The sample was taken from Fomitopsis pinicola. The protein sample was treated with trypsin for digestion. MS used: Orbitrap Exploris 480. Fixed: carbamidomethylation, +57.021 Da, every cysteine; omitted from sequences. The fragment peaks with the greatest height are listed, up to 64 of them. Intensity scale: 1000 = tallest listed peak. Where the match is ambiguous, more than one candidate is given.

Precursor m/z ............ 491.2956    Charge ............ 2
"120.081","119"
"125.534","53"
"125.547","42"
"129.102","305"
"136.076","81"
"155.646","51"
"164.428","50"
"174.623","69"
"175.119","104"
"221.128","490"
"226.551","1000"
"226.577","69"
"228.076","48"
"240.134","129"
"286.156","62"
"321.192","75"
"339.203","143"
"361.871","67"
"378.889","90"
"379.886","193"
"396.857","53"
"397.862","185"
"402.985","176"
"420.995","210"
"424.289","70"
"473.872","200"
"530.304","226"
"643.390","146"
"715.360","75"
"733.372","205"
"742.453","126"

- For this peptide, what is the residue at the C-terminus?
  Arginine [R].

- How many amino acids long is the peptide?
  It has 8 residues.

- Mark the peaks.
  - y1, 175.119
- y4, 530.304
- y5, 643.390
- y6, 742.453
- b2, 240.134
- b3, 339.203
- y2-NH3, 286.156
- b3-H2O, 321.192

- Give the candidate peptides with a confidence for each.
  (pyro)-QKVILNQR (0.99)

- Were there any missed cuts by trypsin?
  1 altogether: after K2.

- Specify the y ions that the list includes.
  y1, y4, y5 and y6.

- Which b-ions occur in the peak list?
  b2 and b3.